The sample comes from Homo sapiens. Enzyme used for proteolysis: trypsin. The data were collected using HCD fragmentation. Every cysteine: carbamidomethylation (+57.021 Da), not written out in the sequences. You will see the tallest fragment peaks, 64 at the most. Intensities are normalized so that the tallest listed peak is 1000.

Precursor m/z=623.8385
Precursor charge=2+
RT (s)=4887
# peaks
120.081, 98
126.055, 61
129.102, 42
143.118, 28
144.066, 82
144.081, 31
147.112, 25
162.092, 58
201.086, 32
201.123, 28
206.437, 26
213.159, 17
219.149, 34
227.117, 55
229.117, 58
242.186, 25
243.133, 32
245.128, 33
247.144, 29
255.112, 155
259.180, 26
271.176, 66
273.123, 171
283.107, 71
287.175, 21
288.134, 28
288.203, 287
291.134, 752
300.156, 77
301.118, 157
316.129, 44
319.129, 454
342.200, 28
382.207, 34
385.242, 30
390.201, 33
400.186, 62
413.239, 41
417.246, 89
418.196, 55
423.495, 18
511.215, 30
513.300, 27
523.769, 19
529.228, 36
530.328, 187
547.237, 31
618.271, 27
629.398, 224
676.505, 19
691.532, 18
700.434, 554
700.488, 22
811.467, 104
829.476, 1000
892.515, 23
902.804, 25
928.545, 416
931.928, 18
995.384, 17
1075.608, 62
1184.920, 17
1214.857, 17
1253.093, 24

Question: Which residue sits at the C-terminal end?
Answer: Arginine [R].

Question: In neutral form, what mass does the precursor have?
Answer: Evaluating 2 × (m/z − 1.00728) gives 1245.662 Da.

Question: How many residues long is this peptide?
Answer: Peptide length = 10 residues.

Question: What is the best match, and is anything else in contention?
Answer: (ac)-EFVEAVLELR (prob. 99%)

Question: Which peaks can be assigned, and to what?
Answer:
m/z 288.203: y2
m/z 417.246: y3
m/z 530.328: y4
m/z 629.398: y5
m/z 700.434: y6
m/z 829.476: y7
m/z 928.545: y8
m/z 1075.608: y9
m/z 319.129: b2
m/z 418.196: b3
m/z 547.237: b4
m/z 618.271: b5
m/z 271.176: y2-NH3
m/z 513.300: y4-NH3
m/z 811.467: y7-H2O
m/z 301.118: b2-H2O
m/z 400.186: b3-H2O
m/z 529.228: b4-H2O
m/z 144.066: a1
m/z 291.134: a2
m/z 390.201: a3
m/z 201.086: EA internal
m/z 201.123: VE-CO internal
m/z 213.159: VL internal
m/z 219.149: FV-CO internal
m/z 229.117: VE internal
m/z 243.133: LE internal
m/z 247.144: FV internal
m/z 300.156: VEA internal
m/z 342.200: VLE internal
m/z 413.239: EAVL internal
m/z 120.081: immonium F